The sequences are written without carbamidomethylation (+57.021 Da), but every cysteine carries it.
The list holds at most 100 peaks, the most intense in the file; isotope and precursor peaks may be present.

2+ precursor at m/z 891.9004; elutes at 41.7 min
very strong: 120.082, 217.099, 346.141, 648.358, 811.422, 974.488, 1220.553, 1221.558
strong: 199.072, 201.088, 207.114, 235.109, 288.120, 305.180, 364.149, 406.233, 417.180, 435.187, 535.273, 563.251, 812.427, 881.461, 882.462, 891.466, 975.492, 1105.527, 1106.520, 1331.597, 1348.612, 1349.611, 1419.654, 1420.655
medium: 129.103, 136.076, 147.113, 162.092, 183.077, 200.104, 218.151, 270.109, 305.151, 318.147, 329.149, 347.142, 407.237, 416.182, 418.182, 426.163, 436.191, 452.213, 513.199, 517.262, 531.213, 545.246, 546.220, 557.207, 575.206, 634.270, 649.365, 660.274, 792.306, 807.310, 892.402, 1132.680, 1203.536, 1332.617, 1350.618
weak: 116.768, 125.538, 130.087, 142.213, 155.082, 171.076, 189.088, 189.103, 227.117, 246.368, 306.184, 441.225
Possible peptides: {"FSEAQDMYYLETSAK": "very high"}
Modified residues: none
Calculated mass: 1781.7818 Da
Share of listed intensity explained: 84%
Taxon: Homo sapiens
Fragment annotation: y7 at 811.422; y8 at 974.488; y10 at 1220.553; imm. F at 120.082; y6 at 648.358; b3-H2O at 346.141; b2-H2O at 217.099; y10 M+1 at 1221.558; y5 at 535.273; y9 at 1105.527; y7 M+1 at 812.427; y4 at 406.233; b4 at 435.187; y11 at 1348.612; int. SEA at 288.120; a2 at 207.114; b2 at 235.109; b3 at 364.149; y8 M+1 at 975.492; y3 at 305.180; y11 M+1 at 1349.611; y12 at 1419.654; b4-H2O at 417.180; y12 M+1 at 1420.655; y11-NH3 at 1331.597; b5 at 563.251; int. EA at 201.088; y2 at 218.151; b3-H2O M+1 at 347.142; int. AQ at 200.104; y4 M+1 at 407.237; y11 M+2 at 1350.618; int. SEAQ at 416.182; y1-H2O at 129.103; y1 at 147.113; int. SEA-H2O at 270.109; y5-H2O at 517.262; int. EA-H2O at 183.077; imm. Y at 136.076; y6 M+1 at 649.365; y10-NH3 at 1203.536; b4 M+1 at 436.191; b4-H2O M+1 at 418.182; b6-H2O at 660.274; b5-NH3 at 546.220; int. EAQ at 329.149; y3 M+1 at 306.184; int. TS-H2O at 171.076; int. TS at 189.088; y1-NH3 at 130.087

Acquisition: The sample material stems from Homo sapiens. Fragmented using HCD.